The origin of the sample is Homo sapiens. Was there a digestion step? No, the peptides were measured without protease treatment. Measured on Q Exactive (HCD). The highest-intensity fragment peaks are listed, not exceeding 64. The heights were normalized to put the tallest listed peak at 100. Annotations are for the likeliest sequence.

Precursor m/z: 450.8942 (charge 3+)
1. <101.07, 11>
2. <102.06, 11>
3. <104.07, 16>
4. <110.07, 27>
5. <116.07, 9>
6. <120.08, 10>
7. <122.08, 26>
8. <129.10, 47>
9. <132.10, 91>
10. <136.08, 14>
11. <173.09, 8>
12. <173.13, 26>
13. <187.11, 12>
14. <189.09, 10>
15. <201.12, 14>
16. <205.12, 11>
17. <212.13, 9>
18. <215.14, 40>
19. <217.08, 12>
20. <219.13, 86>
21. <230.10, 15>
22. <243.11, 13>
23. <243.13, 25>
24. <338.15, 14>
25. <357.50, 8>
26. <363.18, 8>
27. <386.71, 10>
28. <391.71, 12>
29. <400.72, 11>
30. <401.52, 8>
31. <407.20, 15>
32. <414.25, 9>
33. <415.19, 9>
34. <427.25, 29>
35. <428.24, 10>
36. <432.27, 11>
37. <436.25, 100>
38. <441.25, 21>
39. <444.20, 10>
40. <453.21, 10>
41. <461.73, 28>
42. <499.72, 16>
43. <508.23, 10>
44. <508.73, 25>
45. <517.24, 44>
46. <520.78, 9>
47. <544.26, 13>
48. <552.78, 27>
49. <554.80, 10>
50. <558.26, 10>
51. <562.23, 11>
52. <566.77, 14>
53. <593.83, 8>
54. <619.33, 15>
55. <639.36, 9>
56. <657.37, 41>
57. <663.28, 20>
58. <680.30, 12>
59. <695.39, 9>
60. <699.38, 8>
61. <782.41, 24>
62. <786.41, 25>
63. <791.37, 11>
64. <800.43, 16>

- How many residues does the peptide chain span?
  Length: 11 residues.

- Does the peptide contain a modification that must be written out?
  Yes, oxidation on M4.

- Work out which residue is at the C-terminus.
  Leucine or isoleucine (L/I).

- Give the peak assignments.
  y1+ 132.10
y2+ 219.13
b3+ 415.19
b4+ 562.23
b5+ 663.28
b6+ 791.37
b7++ 453.21
b8++ 517.24
b9++ 566.77
y2-H2O+ 201.12
y7-NH3++ 386.71
b7-H2O++ 444.20
b8-H2O++ 508.23
b8-NH3++ 508.73
b9-NH3++ 558.26
Q immonium 101.07
E immonium 102.06

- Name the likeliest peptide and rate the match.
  {"REEM(+15.99)TKNQVSL": 0.99}

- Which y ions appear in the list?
  y1 and y2.

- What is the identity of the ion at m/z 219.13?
  m/z 219.13 is due to y2+, that is, the last 2 residues (SL), charge 1+.

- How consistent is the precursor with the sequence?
  Calc. m/z 450.8942, error -0.1 ppm.

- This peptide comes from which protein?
  Immunoglobulin heavy constant gamma 2 (IGHG2, P01859), residues 234 to 244 (other genes whose proteins hold it: 1).